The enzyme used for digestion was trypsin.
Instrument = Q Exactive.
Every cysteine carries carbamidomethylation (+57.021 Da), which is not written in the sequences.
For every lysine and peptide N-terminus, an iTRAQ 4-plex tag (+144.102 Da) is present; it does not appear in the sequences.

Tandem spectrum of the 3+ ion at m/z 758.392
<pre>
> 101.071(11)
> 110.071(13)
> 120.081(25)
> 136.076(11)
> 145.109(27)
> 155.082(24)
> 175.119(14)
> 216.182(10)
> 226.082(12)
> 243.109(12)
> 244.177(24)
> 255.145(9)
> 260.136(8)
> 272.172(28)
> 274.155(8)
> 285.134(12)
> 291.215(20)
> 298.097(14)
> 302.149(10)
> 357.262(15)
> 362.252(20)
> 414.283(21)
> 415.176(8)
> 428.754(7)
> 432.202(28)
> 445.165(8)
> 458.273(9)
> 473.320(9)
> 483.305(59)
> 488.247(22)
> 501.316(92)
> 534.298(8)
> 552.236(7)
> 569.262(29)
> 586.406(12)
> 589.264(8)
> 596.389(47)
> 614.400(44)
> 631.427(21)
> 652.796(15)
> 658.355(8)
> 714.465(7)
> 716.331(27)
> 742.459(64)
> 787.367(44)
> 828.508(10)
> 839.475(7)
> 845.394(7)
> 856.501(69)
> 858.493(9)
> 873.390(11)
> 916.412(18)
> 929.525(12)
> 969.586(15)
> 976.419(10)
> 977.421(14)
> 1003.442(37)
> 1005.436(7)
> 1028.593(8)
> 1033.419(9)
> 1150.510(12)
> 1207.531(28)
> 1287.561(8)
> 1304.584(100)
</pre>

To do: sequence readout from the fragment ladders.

Precursor m/z 758.392, charge 3+, neutral mass 2272.154 Da.

y ions in order from the C-terminus, measured from water plus a proton (19.018):
y1 175.119: +156.101 = R
y2 272.172: +97.053 = P
y3 432.202: +160.030 = C(+57.02)
y4 569.262: +137.060 = H
y5 716.331: +147.069 = F
y6 787.367: +71.036 = A
y7 916.412: +129.045 = E
y8 1003.442: +87.030 = S
y9 1150.510: +147.068 = F
y10 1207.531: +57.021 = G
y11 1304.584: +97.053 = P
MH+ exceeds the last y ion by 968.58, corresponding to a gap, not read here

b series from the N-terminal end, starting value H+ (1.007):
b1 244.177: +243.170 = V with the terminal +144.10
b2 357.262: +113.085 = L/I
b3 414.283: +57.021 = G
b4 501.316: +87.033 = S
b5 614.400: +113.084 = L/I
b6 742.459: +128.059 = Q
b7 856.501: +114.042 = N
b8 969.586: +113.085 = L/I

The matching sequence is VLGSLQNLPGFSEAFHCPR, which has a calculated mass of 2272.154 Da. The mass differences alone cannot distinguish L from I.

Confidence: almost certain, 99%
Fragment annotation: 101.071: imm Q | 110.071: imm H | 120.081: imm F | 145.109: whole tag | 155.082: internal PG | 175.119: y1 | 216.182: a1 | 243.109: internal QN | 244.177: b1 | 255.145: y2-17 | 272.172: y2 | 285.134: y4(2+) | 298.097: internal HC | 302.149: internal PGF | 357.262: b2 | 414.283: b3 | 415.176: y3-17 | 432.202: y3 | 445.165: internal FHC | 473.320: a4 | 483.305: b4-18 | 501.316: b4 | 552.236: y4-17 | 569.262: y4 | 586.406: a5 | 589.264: internal PGFSEA | 596.389: b5-18 | 614.400: b5 | 652.796: y11(2+) | 714.465: a6 | 716.331: y5 | 742.459: b6 | 787.367: y6 | 828.508: a7 | 839.475: b7-17 | 856.501: b7 | 916.412: y7 | 969.586: b8 | 1003.442: y8 | 1150.510: y9 | 1207.531: y10 | 1287.561: y11-17 | 1304.584: y11